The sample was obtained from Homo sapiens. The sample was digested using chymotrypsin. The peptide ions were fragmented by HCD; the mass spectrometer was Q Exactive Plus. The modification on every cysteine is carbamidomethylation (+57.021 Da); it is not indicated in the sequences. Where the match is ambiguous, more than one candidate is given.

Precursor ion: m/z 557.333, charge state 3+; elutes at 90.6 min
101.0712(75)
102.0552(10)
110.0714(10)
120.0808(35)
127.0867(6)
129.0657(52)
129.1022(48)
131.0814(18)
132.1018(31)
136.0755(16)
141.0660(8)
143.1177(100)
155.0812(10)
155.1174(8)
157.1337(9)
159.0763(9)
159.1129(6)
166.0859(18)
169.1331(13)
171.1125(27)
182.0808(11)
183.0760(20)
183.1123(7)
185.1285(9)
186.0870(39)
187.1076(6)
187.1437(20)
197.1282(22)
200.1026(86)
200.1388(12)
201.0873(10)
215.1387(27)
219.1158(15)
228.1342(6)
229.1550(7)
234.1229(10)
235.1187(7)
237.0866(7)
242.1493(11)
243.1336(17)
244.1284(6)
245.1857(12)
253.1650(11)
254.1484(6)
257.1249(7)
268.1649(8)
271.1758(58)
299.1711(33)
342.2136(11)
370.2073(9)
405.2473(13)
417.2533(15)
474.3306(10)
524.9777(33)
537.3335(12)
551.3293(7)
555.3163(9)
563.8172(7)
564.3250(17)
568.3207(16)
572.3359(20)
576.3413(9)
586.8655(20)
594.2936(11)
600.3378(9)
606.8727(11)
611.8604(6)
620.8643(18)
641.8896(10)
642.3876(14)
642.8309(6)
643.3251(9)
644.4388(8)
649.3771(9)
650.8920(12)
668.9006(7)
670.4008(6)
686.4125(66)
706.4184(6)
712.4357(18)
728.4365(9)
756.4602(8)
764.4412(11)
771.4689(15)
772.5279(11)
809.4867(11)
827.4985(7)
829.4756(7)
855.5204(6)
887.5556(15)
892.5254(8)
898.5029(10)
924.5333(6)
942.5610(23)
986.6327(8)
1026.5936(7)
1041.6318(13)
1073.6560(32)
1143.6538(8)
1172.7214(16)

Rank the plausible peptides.
GAGIAQVSVDKGLKTIL, 99%

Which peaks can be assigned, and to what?
a2 101.0712, y13^2 686.4125, a4 271.1758, b2 129.0657, b3 186.0870, b4 299.1711, y10 1073.6560, y1 132.1018, y11^2 586.8655, y11 1172.7214, y8 887.5556, y15^2 771.4689, y12-NH3^2 642.3876, y2 245.1857, y10^2 537.3335, y12^2 650.8920, y7 772.5279, int AGI 242.1493, a5 342.2136, y12-H2O^2 641.8896, y4 474.3306, b5 370.2073, y9 986.6327, y6 644.4388, precursor-H2O^3 551.3293, y4-NH3^2 229.1550

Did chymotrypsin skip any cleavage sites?
Number missed: 1, directly after L13.

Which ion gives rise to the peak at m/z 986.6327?
The ion y9 gives the peak at m/z 986.6327; it corresponds to the last 9 residues (VDKGLKTIL), charge 1+.

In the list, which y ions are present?
y1, y2, y4, y6, y7, y8, y9, y10, y11, y12, y13 and y15.